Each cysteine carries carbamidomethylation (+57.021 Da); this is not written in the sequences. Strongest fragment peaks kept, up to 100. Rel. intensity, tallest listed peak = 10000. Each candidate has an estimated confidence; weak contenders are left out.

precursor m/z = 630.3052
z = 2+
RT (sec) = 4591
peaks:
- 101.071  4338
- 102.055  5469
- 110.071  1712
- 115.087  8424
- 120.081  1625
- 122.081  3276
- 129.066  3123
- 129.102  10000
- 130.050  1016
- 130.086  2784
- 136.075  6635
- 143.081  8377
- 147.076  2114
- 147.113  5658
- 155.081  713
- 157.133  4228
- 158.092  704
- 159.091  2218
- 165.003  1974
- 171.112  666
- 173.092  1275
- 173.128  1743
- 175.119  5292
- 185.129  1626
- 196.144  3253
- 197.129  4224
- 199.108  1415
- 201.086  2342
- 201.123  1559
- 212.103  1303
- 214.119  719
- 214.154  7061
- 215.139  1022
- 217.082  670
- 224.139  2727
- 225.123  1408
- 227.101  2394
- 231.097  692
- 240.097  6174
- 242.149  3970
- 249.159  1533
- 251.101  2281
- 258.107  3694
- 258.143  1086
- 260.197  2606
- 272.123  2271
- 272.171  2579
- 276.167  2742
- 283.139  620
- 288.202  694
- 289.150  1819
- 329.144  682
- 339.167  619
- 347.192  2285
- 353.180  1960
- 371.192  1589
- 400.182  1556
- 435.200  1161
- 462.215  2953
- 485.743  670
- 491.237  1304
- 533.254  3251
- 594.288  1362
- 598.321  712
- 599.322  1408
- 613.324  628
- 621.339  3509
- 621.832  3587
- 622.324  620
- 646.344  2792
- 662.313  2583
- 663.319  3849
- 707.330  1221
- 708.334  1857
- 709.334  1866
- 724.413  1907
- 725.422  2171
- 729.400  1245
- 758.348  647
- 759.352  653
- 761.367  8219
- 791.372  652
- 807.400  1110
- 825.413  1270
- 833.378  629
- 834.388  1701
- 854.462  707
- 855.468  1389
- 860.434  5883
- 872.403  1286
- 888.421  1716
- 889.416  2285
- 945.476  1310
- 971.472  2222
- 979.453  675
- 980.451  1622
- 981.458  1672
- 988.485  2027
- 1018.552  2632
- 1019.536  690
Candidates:
- AAEQVDLADAEK 0.90
Modified residues: none; Molecular formula: C52H86N14O22; Precursor mass error: -6.6 ppm; Backbone bonds with an ion: 9 of 11; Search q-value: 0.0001; Neutral mass: 1258.596 Da; Stretches of unproven order: A10-E11
What each peak is:
101.071 immonium Q
102.055 immonium E
115.087 a2
129.102 y1-18
130.086 y1-17
143.081 b2
147.113 y1
258.107 int(ADA)
258.143 y2-18
272.123 b3
329.144 int(AEQ)
347.192 y3
371.192 int(LADA)
400.182 b4
462.215 y4
485.743 y9-18(2+)
533.254 y5
646.344 y6
761.367 y7
860.434 y8
971.472 y9-17
988.485 y9

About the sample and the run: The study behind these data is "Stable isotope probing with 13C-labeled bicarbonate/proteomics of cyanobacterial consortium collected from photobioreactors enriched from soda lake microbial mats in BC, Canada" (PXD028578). Cleaved with trypsin. These are HCD spectra acquired on Q Exactive.